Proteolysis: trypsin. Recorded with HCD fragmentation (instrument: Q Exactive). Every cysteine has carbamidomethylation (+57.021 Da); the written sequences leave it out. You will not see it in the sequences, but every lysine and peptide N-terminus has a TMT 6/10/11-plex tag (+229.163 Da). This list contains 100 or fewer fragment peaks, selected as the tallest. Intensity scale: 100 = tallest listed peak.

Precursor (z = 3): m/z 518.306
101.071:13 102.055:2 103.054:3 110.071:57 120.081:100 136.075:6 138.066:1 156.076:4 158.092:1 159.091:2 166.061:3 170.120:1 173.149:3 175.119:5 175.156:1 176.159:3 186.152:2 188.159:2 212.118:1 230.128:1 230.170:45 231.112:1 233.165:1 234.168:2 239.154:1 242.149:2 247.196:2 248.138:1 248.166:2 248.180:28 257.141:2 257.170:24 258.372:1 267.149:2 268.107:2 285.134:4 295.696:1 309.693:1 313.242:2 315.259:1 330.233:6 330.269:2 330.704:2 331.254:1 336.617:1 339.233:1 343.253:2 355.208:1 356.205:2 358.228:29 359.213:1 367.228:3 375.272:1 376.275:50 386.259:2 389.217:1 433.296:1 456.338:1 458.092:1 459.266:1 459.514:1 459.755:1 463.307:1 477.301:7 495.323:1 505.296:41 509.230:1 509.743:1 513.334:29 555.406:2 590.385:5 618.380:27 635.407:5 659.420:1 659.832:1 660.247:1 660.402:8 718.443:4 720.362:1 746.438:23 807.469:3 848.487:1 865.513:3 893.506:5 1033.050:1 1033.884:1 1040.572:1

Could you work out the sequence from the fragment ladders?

Precursor at m/z 518.306 and 3+, hence neutral mass 1551.896 Da.

In the y series, reading runs from the C-terminus and begins at water plus a proton (19.018):
y1 376.275: +357.257 = K(+229.16)
y2 513.334: +137.059 = H
y3 660.402: +147.068 = F
y4 807.469: +147.067 = F
The gap from the last y ion to the whole peptide (MH+) is 745.43, which corresponds to a gap, not read here

From the N-terminus, the b series, with one proton (1.007) as its origin:
b1 358.228: +357.221 = Q with the terminal +229.16
b2 505.296: +147.068 = F
b3 618.380: +113.084 = L/I
b4 746.438: +128.058 = Q
b5 893.506: +147.068 = F
b6 1040.572: +147.066 = F
Final b -> MH+ less water: 494.32 = possibly H + K(+229.16) (order not shown)

The matching peptide is QFLQFFHK; 1551.897 Da is its calculated mass. Note that the steps do not separate L from I.

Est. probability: 99%
Fragment annotation:
ion	m/z
Imm-Q	101.071
Imm-H	110.071
Imm-F	120.081
whole tag	230.170
internal-LQ	242.149
internal-FH-CO	257.141
y2++	257.170
internal-FH	285.134
a1	330.233
y3++	330.704
b1	358.228
y1	376.275
internal-FLQ	389.217
y5-NH3++	459.755
a2	477.301
y2-H2O	495.323
b2	505.296
y2	513.334
a3	590.385
b3	618.380
y3	660.402
a4	718.443
b4	746.438
y4	807.469
a5	865.513
b5	893.506
b6	1040.572